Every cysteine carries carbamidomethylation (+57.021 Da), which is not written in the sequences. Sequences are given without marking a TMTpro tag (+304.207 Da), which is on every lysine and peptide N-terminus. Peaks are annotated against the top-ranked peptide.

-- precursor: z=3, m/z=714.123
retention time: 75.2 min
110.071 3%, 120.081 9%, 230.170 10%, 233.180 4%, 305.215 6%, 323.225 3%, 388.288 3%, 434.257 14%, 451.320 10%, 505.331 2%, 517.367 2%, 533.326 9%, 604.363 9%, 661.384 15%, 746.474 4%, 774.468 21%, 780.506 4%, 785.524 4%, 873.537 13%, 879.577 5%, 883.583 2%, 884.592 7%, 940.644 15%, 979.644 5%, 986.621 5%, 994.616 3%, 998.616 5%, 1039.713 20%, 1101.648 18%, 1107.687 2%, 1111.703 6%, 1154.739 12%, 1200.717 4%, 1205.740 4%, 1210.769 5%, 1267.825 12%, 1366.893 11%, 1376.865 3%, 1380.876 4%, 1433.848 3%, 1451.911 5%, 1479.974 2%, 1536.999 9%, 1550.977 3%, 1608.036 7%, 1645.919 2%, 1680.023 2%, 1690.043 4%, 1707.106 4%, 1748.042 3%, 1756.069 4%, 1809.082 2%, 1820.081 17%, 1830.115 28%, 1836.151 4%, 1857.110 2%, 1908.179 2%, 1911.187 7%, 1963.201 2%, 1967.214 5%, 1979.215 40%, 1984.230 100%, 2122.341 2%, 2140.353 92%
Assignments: 451.320 y1, 940.644 y3, 1039.713 y4, 1154.739 y5, 1267.825 y6, 1366.893 y7, 1479.974 y8, 1536.999 y9, 1608.036 y10, 1707.106 y11, 434.257 b1, 533.326 b2, 604.363 b3, 661.384 b4, 774.468 b5, 873.537 b6, 986.621 b7, 1101.648 b8, 1200.717 b9, 1690.043 b11, 505.331 a2, 746.474 a5, 2140.353 precursor, 305.215 intact tag
Top hit: EVAGIVLDVGKK [0.99]
Mods: only the fixed ones
Matched intensity: 49%
Bond coverage: 10 of 11
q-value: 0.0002
Precursor neutral mass: 2139.347 Da

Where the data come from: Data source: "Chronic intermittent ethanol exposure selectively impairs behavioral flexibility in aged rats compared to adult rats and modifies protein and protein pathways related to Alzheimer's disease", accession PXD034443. The sample was taken from Rattus norvegicus. Sample details: material: hippocampus; time: young adult (8 weeks old at start); tmt mix: ethanol gavage and water gavage rats; fraction: 11. Digestion was done with trypsin. MS used: Q Exactive HF.